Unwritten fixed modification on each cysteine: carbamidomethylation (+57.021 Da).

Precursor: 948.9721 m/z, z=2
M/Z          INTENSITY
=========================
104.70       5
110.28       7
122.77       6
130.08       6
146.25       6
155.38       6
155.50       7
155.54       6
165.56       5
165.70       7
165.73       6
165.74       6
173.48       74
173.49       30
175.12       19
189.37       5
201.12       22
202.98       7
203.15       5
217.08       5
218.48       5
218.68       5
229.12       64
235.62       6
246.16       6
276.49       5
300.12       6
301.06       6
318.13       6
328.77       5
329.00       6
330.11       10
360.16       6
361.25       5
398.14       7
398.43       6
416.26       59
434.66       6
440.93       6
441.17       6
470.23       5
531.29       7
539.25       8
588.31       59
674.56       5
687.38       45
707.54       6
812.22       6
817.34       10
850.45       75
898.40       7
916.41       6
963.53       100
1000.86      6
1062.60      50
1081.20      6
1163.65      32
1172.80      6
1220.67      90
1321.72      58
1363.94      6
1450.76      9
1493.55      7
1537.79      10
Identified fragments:
- 175.12: y1
- 201.12: a2
- 217.08: internal SE
- 229.12: b2
- 246.16: y2
- 300.12: internal SET-H2O
- 318.13: internal SET
- 360.16: b3
- 416.26: y4
- 531.29: y5
- 588.31: y6
- 687.38: y7
- 817.34: b8-H2O
- 850.45: y8
- 916.41: b9-H2O
- 963.53: y9
- 1062.60: y10
- 1163.65: y11
- 1220.67: y12
- 1321.72: y13
- 1450.76: y14
- 1537.79: y15
Proposed peptide: VEMSETGTVLYVGDGIAR (prob. 0.99)
Modified residues: none | Molecular formula: C81H133N21O29S | Intensity explained: 68% | Protein match: ATP synthase subunit alpha (atpA, Q72E02) | Neutral mass: 1895.930 Da | Order not fixed by the main ion series: V1-E2, G15-I16

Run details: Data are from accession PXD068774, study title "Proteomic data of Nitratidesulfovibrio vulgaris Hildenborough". The sample was prepared from Nitratidesulfovibrio vulgaris str. Hildenborough. The sample: strain: Hildenborough DSM 644; material: whole cell pellet; treatment: no sulfamethoxazole; dose: 0 µM; medium: hydrogen, acetate, sulfate; time: day 31, late stationary phase; extract: tryptic digest of crude extract. The proteins underwent trypsin digestion. Spectra were acquired by HCD fragmentation; the instrument was Orbitrap Fusion.